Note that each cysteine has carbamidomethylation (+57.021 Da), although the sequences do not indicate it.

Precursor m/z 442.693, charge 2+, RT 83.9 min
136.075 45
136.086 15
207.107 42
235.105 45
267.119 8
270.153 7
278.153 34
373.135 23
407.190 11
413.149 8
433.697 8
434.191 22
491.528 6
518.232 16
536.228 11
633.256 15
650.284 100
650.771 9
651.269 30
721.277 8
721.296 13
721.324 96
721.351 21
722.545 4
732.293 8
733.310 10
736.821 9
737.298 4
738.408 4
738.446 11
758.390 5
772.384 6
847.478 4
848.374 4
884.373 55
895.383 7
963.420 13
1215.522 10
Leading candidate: YANEEMK
Confidence: 0.99
Chemical formula: C37H57N9O14S | Intensity explained: 61% | Bonds covered: 5 of 6 | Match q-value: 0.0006 | Protein: Adenylosuccinate lyase (purB, P56468) | Protein positions: 5-11 | Taxon: Helicobacter pylori | Neutral mass: 883.371 Da | Stretches of unproven order: M6-K7
Peak annotations: 136.075 (immonium Y), 235.105 (b2+), 278.153 (y2+), 373.135 (internal-NEE), 407.190 (y3+), 433.697 (p-H2O++), 518.232 (y4-H2O+), 536.228 (y4+), 633.256 (y5-NH3+), 650.284 (y5+), 721.324 (y6+), 884.373 (p+)

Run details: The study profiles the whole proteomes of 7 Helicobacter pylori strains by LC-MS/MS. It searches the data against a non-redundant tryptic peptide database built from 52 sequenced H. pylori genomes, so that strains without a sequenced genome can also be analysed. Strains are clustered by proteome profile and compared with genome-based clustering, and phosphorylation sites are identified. Recorded for this sample: organism: Helicobacter pylori. The peptides come from proteins digested with trypsin.